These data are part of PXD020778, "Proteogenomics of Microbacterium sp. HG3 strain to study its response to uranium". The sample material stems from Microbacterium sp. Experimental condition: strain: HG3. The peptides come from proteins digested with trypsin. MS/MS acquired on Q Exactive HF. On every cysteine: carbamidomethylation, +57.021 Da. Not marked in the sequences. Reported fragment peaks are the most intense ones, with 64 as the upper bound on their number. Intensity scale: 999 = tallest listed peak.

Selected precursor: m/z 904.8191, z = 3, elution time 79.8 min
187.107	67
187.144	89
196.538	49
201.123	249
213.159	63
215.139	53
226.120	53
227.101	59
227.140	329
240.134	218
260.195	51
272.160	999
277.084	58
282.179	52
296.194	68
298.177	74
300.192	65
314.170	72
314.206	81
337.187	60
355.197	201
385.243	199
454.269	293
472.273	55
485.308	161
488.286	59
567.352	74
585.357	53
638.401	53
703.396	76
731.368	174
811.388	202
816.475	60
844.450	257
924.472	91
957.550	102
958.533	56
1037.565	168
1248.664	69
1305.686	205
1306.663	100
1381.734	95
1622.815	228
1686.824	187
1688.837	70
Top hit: TAVLSLLAEKPM(+15.99)HGYQIINEIAER - probable, 85%; or TAVLSLLSEKPMHGYQIINEIAER - outside chance, 5%
Different peptides fit this precursor.
Elemental formula: C120H198N32O37S
Calculated mass: 2711.4316 Da
Mass error: +1.4 ppm
Explained intensity: 60%
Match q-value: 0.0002
Order not fixed by the main ion series: T1-V3, L7-K10, P11-H13, Y15-Q16, N19-E20, I21-R24
Peak annotations under the best match:
187.107	67 n/a
187.144	89 n/a
196.538	49 n/a
201.123	249 internal-LS
213.159	63 internal-VL
215.139	53 n/a
226.120	53 n/a
227.101	59 n/a
227.140	329 n/a
240.134	218 n/a
260.195	51 n/a
272.160	999 b3
277.084	58 n/a
282.179	52 internal-VLS-H2O
296.194	68 internal-LSL-H2O
298.177	74 n/a
300.192	65 internal-VLS
314.170	72 internal-LAE
314.206	81 internal-LSL
337.187	60 internal-EKP-H2O
355.197	201 internal-EKP
385.243	199 b4
454.269	293 b5-H2O
472.273	55 b5
485.308	161 n/a
488.286	59 y4
567.352	74 b6-H2O
585.357	53 b6
638.401	53 n/a
703.396	76 n/a
731.368	174 y6
811.388	202 n/a
816.475	60 n/a
844.450	257 y7
924.472	91 n/a
957.550	102 y8
958.533	56 n/a
1037.565	168 n/a
1248.664	69 y10
1305.686	205 y11
1306.663	100 n/a
1381.734	95 n/a
1622.815	228 n/a
1686.824	187 y14
1688.837	70 n/a